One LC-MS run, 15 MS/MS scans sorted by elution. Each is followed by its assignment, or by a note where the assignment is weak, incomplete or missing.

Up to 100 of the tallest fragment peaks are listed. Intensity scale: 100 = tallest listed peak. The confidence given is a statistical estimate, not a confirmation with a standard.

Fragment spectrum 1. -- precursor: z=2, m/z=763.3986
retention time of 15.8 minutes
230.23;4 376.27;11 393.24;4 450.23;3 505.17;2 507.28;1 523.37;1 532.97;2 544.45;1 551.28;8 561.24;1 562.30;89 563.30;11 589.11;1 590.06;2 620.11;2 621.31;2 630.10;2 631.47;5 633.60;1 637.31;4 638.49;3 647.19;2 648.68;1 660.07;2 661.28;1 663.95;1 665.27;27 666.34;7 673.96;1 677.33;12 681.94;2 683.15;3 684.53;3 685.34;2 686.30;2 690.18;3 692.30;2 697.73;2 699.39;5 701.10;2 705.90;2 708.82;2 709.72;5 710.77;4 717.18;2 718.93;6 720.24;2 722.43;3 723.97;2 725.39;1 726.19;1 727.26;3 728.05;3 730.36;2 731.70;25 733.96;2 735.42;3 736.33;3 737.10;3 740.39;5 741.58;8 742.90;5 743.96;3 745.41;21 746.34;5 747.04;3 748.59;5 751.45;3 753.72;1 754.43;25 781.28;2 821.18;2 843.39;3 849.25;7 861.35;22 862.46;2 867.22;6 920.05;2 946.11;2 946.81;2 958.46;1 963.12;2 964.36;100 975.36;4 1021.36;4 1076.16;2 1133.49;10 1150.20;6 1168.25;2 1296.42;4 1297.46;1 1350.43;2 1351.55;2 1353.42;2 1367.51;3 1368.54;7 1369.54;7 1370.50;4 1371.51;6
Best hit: (tmt)-YGTNPSN(deam)GEK(tmt)
Reliability: 99%
Runners-up: none
Error: +0.0 ppm
Observed mass: 1524.783 Da
Ions assigned:
y1	376.27
b1	393.24
b2	450.23
y2	505.17
b3	551.28
y3	562.30
y3 M+1	563.30
a4	637.31
b4-H2O	647.19
b4	665.27
b4 M+1	666.34
y4	677.33
b5-NH3	745.41
parent-H2O++	754.43
y6-H2O	843.39
b6	849.25
y6	861.35
y6 M+1	862.46
b7	964.36
y7	975.36
b8	1021.36
y9	1133.49

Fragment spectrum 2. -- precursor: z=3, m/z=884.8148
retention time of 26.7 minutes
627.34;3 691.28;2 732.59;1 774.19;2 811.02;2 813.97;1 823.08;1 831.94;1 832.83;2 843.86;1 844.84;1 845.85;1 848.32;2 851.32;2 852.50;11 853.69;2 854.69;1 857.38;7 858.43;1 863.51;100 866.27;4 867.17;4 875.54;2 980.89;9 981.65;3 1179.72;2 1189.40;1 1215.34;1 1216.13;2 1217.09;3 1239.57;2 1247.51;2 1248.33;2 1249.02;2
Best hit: (tmt)-SK(tmt)EEQEK(tmt)VEADM(ox)IQQR with an M+1 precursor
Reliability: 55%
Runners-up: none
Observed mass: 2651.423 Da (M+1 peak)
Ions assigned:
b7++	774.19

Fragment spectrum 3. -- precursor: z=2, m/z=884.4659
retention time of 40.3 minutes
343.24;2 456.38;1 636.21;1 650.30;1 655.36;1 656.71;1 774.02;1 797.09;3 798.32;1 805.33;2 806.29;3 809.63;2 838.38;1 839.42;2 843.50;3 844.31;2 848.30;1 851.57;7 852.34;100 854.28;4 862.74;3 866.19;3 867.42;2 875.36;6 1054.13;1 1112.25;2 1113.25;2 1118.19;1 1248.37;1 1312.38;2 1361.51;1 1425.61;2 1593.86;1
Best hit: (tmt)-IIGHFYASQM(ox)AQR with an M+1 precursor
Reliability: 45%
Runners-up: (tmt)-IIGHFYASQM(ox)AQ(deam)R (10%); (tmt)-IIGHFYASQ(deam)M(ox)AQR (5%)
A deamidated peptide is hard to tell from a heavier isotope of the unmodified one.
Observed mass: 1766.917 Da (M+1 peak)
Ions assigned for the first candidate: nothing assigned

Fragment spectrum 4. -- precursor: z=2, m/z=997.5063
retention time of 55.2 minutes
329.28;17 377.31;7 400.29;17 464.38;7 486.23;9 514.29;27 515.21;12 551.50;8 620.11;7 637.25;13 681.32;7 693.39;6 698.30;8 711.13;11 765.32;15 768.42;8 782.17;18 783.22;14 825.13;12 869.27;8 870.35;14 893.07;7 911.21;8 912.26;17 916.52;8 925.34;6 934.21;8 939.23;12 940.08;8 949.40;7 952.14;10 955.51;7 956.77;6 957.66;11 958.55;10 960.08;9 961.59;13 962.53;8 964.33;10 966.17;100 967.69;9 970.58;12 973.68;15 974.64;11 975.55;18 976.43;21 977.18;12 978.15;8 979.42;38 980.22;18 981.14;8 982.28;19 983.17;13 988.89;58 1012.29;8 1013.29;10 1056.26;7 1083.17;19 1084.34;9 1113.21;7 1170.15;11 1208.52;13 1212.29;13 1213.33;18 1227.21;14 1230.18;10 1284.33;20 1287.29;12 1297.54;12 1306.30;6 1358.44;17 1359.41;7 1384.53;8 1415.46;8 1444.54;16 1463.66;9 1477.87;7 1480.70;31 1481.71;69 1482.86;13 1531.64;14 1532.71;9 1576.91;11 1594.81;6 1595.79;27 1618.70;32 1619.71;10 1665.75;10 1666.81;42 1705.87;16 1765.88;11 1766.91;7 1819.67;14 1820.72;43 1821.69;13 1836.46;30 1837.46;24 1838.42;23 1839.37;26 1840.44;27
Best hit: (tmt)-VANPSGNLTETYVQ(deam)DR
Reliability: 60%
Runners-up: (tmt)-VANPSGN(deam)LTETYVQDR (5%)
Localization is not certain.
Observed mass: 1992.998 Da
Ions assigned for the first candidate:
b1	329.28
b2	400.29
a3	486.23
b3	514.29
b3 M+1	515.21
y10++	620.11
b5	698.30
y6-NH3	765.32
y6	782.17
b7	869.27
y7	911.21
b8-H2O	964.33
b8	982.28
b8 M+1	983.17
parent-H2O++	988.89
y8	1012.29
y13-NH3	1463.66
y13	1480.70
y14	1594.81
y15	1665.75
b15	1819.67

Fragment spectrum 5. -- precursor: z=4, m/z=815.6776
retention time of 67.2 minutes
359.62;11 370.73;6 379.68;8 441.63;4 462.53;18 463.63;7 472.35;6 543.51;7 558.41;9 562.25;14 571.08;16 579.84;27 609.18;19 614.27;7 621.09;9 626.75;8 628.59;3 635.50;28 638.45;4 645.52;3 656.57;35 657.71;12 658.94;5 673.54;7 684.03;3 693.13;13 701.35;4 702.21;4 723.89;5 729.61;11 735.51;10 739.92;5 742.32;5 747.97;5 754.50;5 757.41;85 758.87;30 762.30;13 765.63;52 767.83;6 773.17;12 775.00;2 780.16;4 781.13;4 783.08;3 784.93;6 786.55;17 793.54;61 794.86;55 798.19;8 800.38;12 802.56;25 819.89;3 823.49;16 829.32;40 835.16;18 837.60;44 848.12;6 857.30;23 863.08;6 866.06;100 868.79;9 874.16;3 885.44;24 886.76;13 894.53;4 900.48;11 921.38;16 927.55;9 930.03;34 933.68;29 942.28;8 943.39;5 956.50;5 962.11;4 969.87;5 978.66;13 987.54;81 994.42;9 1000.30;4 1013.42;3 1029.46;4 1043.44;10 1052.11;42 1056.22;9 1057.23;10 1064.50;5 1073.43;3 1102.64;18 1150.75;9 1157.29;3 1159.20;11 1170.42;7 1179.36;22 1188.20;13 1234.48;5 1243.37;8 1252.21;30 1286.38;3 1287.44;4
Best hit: (tmt)-EPSITQGNTEDQ(deam)GSGPSETK(tmt)PVVSISR
Reliability: 35%
Runners-up: none
Observed mass: 3258.681 Da
Ions assigned:
b4-H2O	638.45
y19+++	735.51
y7 or b5	757.41
y13++	793.54
b13++	794.86
y23+++	868.79
b6	885.44
y16++	930.03
y17-H2O++	978.66
y17++	987.54
y18++	1052.11
b19++	1073.43
y19++	1102.64
y20-H2O++	1150.75
y21++	1188.20
y22++ or b20++	1252.21

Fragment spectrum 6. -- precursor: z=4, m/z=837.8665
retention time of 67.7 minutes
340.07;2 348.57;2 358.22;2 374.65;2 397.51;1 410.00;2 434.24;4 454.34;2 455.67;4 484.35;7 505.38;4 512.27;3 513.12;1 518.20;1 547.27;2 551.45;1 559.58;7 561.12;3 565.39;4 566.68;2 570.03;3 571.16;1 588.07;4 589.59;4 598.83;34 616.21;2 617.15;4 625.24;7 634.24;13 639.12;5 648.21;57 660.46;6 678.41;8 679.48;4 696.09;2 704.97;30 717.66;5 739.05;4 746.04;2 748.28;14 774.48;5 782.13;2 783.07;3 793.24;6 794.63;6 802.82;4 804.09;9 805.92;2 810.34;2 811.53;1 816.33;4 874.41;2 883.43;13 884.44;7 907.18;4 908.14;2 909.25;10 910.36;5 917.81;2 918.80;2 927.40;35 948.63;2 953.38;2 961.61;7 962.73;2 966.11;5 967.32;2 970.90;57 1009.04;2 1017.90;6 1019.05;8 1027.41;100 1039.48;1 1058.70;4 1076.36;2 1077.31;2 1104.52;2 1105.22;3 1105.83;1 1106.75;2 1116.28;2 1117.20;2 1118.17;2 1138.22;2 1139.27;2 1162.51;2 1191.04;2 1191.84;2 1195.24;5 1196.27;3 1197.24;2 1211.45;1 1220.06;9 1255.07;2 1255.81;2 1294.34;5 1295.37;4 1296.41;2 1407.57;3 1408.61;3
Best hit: (tmt)-TSM(ox)IC(cam)AGGDGVISSC(cam)NGDSGGPLNC(cam)Q(deam)ASDGR with an M+2 precursor
Reliability: 35%
Runners-up: (tmt)-TSM(ox)IC(cam)AGGDGVISSC(cam)N(deam)GDSGGPLNC(cam)QASDGR with an M+2 precursor (30%); (tmt)-TSM(ox)IC(cam)AGGDGVISSC(cam)NGDSGGPLN(deam)C(cam)QASDGR with an M+2 precursor (15%); (tmt)-TSM(ox)IC(cam)AGGDGVISSC(cam)NGDSGGPLNC(cam)QASDGR with an M+3 precursor (10%)
A deamidated peptide is hard to tell from a heavier isotope of the unmodified one.
Observed mass: 3347.437 Da (M+2 peak)
Ions assigned for the first candidate:
y4	434.24
y5	505.38
b3	565.39
y6	634.24
b4	678.41
b4 M+1	679.48
b13++	748.28
y17++	883.43
b6	909.25
b6 M+1	910.36
y20++	1027.41
y24++	1191.04
y26++	1255.07
b12	1407.57
b12 M+1	1408.61

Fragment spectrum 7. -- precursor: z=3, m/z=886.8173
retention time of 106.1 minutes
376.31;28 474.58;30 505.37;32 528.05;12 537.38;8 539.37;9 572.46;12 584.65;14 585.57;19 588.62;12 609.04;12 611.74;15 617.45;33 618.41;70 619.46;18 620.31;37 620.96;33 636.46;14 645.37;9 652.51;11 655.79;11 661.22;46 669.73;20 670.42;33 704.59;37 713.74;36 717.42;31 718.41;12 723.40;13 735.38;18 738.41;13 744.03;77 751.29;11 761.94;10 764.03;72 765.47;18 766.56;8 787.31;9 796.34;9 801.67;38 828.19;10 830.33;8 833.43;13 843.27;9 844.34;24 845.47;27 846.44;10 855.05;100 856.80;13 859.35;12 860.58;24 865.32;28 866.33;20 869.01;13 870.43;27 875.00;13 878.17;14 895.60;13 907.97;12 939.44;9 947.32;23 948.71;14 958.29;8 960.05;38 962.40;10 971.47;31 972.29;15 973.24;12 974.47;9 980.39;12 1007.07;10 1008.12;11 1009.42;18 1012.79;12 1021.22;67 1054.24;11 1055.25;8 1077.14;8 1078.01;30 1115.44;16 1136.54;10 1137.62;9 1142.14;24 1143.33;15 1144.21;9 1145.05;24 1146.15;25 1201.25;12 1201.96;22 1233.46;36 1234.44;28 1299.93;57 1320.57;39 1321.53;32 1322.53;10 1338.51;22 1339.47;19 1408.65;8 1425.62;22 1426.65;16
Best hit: (tmt)-LGHVVM(ox)GN(deam)NAVSPYQQVIEK(tmt)
Reliability: 75%
Runners-up: (tmt)-LGHVVM(ox)GNN(deam)AVSPYQQVIEK(tmt) (20%)
Localization is not certain.
Observed mass: 2657.430 Da
Ions assigned for the first candidate:
y1	376.31
y2	505.37
b8++	528.05
b3	537.38
y8++	617.45
y3	618.41
y3 M+1	619.46
b10++	620.31
b4	636.46
b12-H2O++	704.59
b12++	713.74
y4	717.42
y4 M+1	718.41
b5	735.38
b13++	761.94
y5	845.47
y5 M+1	846.44
y13++	860.58
b7	939.44
y15++ or b16-H2O++	962.40
b16++	971.47
b17++	1021.22
y7	1136.54
y7 M+1	1137.62
b19++	1142.14
y8	1233.46
y8 M+1	1234.44
y9	1320.57
y9 M+1	1321.53
b12-NH3	1408.65
b12	1425.62
b12 M+1	1426.65

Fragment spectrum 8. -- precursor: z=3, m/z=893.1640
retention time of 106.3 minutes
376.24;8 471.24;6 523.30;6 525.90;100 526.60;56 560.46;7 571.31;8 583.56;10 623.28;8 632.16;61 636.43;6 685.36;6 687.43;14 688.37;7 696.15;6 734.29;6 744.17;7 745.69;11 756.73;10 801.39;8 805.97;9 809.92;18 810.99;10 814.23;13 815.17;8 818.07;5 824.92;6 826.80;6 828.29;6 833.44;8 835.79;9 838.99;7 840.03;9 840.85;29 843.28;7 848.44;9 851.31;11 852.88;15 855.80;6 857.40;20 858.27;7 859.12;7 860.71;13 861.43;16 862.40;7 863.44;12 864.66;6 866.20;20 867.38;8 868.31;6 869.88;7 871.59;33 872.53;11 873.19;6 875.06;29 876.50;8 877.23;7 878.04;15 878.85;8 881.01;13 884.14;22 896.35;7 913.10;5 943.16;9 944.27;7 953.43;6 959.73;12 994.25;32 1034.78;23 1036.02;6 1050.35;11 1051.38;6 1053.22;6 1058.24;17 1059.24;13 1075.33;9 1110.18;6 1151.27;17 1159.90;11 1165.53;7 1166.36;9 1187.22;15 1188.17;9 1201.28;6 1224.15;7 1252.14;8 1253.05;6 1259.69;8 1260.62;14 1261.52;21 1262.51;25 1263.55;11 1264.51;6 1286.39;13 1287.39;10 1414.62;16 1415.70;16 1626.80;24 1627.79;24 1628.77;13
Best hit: (tmt)-EVLNEEDEVQPN(deam)GK(tmt)IFK(tmt) with an M+1 precursor
Reliability: 90%
Runners-up: none
Observed mass: 2676.470 Da (M+1 peak)
Ions assigned:
y1	376.24
y2	523.30
y5++	525.90
b3	571.31
y7++	632.16
b4	685.36
y9++	745.69
y10++	809.92
b5	814.23
b5 M+1	815.17
b6	943.16
b6 M+1	944.27
y5	1050.35
y5 M+1	1051.38
b7	1058.24
b7 M+1	1059.24
y15++	1110.18
y16++	1159.90
y6	1165.53
b8	1187.22
b8 M+1	1188.17
y7	1262.51
y7 M+1	1263.55
b9	1286.39
b9 M+1	1287.39
b10	1414.62
b10 M+1	1415.70

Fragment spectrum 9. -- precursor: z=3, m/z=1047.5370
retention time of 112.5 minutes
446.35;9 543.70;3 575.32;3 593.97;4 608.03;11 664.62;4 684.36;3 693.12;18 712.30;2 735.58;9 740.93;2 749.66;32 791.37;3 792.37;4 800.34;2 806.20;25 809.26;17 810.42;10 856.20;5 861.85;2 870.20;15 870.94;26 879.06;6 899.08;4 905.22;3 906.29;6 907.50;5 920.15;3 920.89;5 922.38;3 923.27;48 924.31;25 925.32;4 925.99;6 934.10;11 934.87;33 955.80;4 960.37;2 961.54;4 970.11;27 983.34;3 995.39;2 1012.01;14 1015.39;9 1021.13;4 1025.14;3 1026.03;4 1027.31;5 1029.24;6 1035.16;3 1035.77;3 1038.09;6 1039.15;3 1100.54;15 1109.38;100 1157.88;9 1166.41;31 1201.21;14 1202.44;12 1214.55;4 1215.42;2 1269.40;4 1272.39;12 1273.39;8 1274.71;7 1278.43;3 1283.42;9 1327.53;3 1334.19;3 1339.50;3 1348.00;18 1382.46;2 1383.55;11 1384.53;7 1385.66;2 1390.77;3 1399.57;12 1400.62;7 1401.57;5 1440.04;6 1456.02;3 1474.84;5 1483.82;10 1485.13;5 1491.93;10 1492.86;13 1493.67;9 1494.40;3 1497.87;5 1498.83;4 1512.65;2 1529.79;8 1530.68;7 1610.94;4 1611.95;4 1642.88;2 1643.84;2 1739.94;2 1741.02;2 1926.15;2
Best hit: (tmt)-LNQSQREELGLIEQAYDN(deam)PHEALSR
Reliability: 70%
Runners-up: (tmt)-LNQSQREELGLIEQ(deam)AYDNPHEALSR (10%)
Observed mass: 3139.589 Da
Ions assigned for the first candidate:
y4	446.35
y5	575.32
b8++	608.03
b10++ or y12-NH3++	693.12
y6	712.30
b11++	749.66
y7-H2O	791.37
b5	800.34
b12++	806.20
y7	809.26
y7 M+1	810.42
b13++	870.94
y15++	879.06
y8-H2O	906.29
b22+++	923.27
b14++	934.87
b15++	970.11
b17-NH3++ or b17-H2O++	1100.54
b17++	1109.38
b18-H2O++ or b18-NH3++	1157.88
b18++	1166.41
b8	1214.55
b8 M+1	1215.42
y22++	1278.43
b20++	1283.42
b9	1327.53
b21++	1348.00
b22++ or y12-H2O	1383.55
y24++	1399.57
b24++	1483.82
b11	1497.87
b11 M+1	1498.83
b12	1610.94
b12 M+1	1611.95
b13	1739.94
b13 M+1	1741.02

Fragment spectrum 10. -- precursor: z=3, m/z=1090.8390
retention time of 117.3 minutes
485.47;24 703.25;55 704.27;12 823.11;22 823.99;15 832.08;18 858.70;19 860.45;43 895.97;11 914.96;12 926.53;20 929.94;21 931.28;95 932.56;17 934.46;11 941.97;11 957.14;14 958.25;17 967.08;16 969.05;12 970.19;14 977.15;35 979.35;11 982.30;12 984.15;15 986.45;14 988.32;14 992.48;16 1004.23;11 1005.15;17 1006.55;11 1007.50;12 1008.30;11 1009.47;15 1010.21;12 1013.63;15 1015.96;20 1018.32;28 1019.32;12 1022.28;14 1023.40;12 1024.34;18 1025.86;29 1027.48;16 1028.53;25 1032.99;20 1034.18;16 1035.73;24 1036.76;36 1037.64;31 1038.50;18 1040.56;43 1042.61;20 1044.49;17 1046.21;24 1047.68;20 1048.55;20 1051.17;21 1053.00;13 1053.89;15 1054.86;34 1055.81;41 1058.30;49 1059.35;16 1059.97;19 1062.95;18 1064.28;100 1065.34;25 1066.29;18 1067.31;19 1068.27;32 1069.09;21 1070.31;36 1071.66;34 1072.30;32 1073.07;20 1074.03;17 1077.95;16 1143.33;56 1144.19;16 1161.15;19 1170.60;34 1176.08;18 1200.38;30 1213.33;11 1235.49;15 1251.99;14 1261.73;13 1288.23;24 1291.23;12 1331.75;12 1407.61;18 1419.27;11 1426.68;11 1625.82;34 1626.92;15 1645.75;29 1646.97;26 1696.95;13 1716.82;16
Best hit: (tmt)-ILFQEAPN(deam)GPGAEAPEEEEEAEPYMHR
Reliability: 80%
Runners-up: none
Observed mass: 3269.495 Da
Ions assigned:
y5	703.25
y5 M+1	704.27
y14++	858.70
b5	860.45
b16++	926.53
b6	931.28
y26+++	977.15
b7	1028.53
b18++	1055.81
y19++	1064.28
b8 or y9-H2O	1143.33
y21++	1170.60
b9	1200.38
b14	1625.82
b14 M+1	1626.92
y13	1645.75
y14	1716.82

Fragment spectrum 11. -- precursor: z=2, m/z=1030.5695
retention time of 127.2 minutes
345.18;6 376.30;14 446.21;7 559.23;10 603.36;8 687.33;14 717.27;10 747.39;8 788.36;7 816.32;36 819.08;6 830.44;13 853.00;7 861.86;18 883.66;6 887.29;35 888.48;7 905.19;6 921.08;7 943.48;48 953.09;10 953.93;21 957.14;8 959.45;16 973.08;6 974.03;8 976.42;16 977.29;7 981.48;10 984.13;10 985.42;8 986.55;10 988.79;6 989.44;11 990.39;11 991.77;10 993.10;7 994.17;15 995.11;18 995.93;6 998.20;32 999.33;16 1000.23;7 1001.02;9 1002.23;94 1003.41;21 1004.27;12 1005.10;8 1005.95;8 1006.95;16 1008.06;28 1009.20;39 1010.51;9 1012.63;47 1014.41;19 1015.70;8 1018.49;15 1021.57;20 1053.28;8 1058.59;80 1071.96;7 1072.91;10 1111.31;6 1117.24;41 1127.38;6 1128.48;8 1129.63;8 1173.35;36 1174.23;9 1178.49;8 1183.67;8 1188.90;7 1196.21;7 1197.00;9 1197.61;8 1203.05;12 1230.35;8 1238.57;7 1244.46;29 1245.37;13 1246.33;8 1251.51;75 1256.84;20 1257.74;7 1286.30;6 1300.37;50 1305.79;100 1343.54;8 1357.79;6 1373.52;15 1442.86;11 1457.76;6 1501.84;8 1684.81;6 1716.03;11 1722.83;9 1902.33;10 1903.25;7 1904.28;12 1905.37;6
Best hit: (tmt)-DTLQEAN(deam)DILNNLK(tmt)
Reliability: 99%
Runners-up: none
Error: +2.0 ppm
Observed mass: 2059.124 Da
Ions assigned:
b1	345.18
y1	376.30
b2	446.21
b3	559.23
y3	603.36
b4 or y10++	687.33
y4	717.27
a5	788.36
b5	816.32
y5	830.44
b6	887.29
b6 M+1	888.48
y6	943.48
b7-NH3	985.42
b7	1002.23
b7 M+1	1003.41
parent-H2O++	1021.57
y7	1058.59
b8	1117.24
y8	1173.35
y8 M+1	1174.23
b9	1230.35
y9	1244.46
y9 M+1	1245.37
b10	1343.54
y10	1373.52
b11	1457.76
y11	1501.84
b13	1684.81

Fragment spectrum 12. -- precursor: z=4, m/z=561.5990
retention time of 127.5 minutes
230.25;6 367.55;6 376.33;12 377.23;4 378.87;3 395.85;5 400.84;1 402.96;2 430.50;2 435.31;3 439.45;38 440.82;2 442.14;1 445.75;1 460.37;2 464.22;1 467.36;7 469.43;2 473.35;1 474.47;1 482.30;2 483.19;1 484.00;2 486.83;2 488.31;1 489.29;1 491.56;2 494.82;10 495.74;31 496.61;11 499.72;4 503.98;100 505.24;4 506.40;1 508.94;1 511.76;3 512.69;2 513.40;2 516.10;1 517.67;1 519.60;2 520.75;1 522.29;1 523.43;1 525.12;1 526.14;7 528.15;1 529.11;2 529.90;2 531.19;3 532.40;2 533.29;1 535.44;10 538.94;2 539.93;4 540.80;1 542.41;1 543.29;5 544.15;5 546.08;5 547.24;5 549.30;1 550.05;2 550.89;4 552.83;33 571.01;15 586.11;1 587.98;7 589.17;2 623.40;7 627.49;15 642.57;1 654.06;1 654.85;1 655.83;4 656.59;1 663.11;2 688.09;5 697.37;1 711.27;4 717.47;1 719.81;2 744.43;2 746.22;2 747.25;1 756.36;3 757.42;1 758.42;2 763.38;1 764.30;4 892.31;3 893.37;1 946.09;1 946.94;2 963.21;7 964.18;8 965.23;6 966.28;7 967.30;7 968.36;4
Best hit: (tmt)-LRQQ(deam)LEAAEK(tmt)QIK(tmt)
Reliability: 55%
Runners-up: (tmt)-LRQ(deam)QLEAAEK(tmt)QIK(tmt) (35%)
Localization is not certain.
Observed mass: 2242.367 Da
Ions assigned for the first candidate:
y1	376.33
y1 M+1	377.23
b7++	535.44
y5++	552.83
b8++	571.01
y6++	587.98
b3	627.49
y8++	688.09
b4	756.36
b4 M+1	757.42

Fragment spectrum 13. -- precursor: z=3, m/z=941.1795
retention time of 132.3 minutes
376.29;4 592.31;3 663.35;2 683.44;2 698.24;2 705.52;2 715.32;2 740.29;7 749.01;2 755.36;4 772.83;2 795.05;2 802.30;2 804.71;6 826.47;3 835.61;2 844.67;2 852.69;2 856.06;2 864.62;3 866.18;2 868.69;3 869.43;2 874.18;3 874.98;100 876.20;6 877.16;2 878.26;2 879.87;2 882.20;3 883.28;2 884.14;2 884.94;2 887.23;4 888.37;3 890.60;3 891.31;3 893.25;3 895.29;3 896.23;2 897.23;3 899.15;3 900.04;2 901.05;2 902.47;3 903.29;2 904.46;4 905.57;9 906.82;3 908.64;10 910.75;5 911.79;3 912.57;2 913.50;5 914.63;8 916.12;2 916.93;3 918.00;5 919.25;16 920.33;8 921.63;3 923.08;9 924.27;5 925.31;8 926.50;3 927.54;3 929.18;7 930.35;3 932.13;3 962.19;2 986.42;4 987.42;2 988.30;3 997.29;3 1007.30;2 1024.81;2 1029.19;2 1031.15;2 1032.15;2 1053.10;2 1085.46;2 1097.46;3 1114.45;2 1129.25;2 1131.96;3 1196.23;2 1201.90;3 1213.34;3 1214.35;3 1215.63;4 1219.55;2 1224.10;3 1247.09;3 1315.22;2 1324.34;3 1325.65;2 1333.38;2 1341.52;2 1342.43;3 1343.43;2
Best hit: (tmt)-VTTLEEQLAGAHQQVSALQQGAGVR with an M+1 precursor
Reliability: 98%
Runners-up: none
Observed mass: 2820.517 Da (M+1 peak)
Ions assigned:
y7	715.32
b6	902.47
b6 M+1	903.29
b15++	918.00
y10	986.42
y10 M+1	987.42
y11	1085.46
y23++	1196.23

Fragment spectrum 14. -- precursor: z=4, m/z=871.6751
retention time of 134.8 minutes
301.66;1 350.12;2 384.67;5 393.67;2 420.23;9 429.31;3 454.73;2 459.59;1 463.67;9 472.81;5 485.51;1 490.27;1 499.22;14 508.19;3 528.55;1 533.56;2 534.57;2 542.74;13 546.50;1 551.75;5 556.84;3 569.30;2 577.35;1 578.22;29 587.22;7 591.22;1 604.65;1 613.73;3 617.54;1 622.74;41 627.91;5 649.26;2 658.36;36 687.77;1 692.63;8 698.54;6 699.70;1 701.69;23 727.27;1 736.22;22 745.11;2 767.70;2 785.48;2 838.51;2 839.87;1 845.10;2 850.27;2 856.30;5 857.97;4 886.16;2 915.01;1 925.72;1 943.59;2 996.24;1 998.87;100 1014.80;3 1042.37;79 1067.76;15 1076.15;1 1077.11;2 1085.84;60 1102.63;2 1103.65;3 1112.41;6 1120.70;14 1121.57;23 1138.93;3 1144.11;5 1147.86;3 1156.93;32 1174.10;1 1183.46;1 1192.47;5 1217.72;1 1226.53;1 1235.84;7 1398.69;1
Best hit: (tmt)-APSAAASASASAAASSPAGGGAEALELLEHC(cam)GVC(cam)R
Reliability: 90%
Runners-up: none
Error: -0.2 ppm
Observed mass: 3482.671 Da
Ions assigned:
b6	698.54
b6 M+1	699.70
b15++	701.69
b7	785.48
b8-H2O	838.51
b8	856.30
y19++	998.87
y20++	1042.37
y21++	1085.84
y22++	1120.70
y23++	1156.93
y25++	1235.84

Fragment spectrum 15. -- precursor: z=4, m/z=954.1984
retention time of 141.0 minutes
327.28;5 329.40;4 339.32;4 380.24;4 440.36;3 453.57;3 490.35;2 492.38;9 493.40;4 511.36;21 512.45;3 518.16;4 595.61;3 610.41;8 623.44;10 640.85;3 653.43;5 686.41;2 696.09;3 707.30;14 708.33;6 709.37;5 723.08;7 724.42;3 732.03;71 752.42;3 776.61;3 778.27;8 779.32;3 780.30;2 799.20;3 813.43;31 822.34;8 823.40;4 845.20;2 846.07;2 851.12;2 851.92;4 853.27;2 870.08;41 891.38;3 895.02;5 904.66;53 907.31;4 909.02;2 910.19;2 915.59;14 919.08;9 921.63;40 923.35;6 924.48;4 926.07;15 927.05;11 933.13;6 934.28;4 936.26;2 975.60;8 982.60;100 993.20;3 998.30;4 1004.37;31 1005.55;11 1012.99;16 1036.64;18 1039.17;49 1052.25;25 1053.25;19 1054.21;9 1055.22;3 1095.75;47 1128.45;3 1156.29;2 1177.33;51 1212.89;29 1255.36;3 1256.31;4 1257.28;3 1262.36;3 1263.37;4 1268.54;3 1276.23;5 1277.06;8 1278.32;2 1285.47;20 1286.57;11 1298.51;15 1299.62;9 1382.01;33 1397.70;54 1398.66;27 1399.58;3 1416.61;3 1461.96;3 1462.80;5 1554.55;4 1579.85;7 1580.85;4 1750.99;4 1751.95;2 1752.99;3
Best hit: (tmt)-N(deam)SEYVTEPIQAYIIPSGDAHQSEYIAPC(cam)DC(cam)R
Reliability: 60%
Runners-up: (tmt)-NSEYVTEPIQ(deam)AYIIPSGDAHQSEYIAPC(cam)DC(cam)R (10%); (tmt)-NSEYVTEPIQAYIIPSGDAHQ(deam)SEYIAPC(cam)DC(cam)R (10%)
Localization is not certain.
Observed mass: 3812.764 Da
Ions assigned for the first candidate:
y4	610.41
y5	707.30
y5 M+1	708.33
b4	724.42
b11++	732.03
y6	778.27
y6 M+1	779.32
b12++	813.43
b13++	870.08
y7	891.38
b7-NH3 or y8-H2O	1036.64
y22++	1276.23
b11	1462.80

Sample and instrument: Sample source (organism): Homo sapiens. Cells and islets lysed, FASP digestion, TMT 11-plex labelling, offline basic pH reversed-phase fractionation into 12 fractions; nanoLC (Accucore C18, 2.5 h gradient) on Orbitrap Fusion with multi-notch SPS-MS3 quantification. Conditions of this sample: run type: fraction series; material: hiPSC-derived pancreatic endocrine cells and adult pancreatic islets (mixed in TMT pool); extract: basic pH reversed-phase peptide fraction. Protease: trypsin. Tandem mass spectra were obtained on Orbitrap Fusion by means of CID fragmentation. Fragments were measured at unit resolution, so match them within 0.5 m/z.